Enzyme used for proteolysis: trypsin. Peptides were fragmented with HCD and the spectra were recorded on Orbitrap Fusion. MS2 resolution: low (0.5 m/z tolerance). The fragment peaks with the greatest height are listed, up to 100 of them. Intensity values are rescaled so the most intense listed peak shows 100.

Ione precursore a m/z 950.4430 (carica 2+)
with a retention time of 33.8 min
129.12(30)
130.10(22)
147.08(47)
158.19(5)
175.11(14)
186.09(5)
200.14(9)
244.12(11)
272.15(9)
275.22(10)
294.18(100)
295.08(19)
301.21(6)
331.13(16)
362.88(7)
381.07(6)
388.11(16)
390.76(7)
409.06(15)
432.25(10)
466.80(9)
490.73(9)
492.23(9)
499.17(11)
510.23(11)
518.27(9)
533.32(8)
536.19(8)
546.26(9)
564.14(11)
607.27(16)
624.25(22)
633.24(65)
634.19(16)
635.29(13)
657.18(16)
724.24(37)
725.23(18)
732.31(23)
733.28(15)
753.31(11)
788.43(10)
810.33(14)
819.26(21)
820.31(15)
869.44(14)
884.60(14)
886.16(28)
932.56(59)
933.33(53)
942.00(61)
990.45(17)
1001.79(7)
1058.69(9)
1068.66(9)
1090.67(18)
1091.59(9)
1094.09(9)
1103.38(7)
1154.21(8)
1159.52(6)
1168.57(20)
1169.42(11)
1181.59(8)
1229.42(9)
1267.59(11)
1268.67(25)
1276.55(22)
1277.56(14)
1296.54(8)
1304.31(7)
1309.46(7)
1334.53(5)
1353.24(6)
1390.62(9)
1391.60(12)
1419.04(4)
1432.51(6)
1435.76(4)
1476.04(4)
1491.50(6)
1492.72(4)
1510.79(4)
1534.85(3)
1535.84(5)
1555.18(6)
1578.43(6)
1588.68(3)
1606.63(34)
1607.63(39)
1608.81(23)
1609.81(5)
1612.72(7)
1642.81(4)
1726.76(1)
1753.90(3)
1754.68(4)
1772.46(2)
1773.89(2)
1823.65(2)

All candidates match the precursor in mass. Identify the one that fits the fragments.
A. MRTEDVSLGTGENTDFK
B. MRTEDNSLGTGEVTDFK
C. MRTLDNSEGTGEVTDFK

Answer: A (MRTEDVSLGTGENTDFK).

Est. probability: 0.99
Annotated peaks:
  147.08 y1 +K
  294.18 y2 +F
  409.06 y3 +D
  510.23 y4 +T
  624.25 y5 +N
  753.31 y6 +E
  810.33 y7 +G
  1168.57 y11
  1267.59 y12 +V
  1612.72 y15 +TED
  518.27 b4
  633.24 b5 +D
  732.31 b6 +V
  819.26 b7 +S
  932.56 b8 +L
  466.80 b8^2+
  1276.55 b12
  1390.62 b13 +N
  1491.50 b14 +T
  1606.63 b15 +D
  1753.90 b16 +F
  129.12 y1-H2O
  492.23 y4-H2O
  607.27 y5-NH3
  1588.68 b15-H2O
  634.19 b5 isotope
  1169.42 y11 isotope
  1277.56 b12 isotope
  1607.63 b15 isotope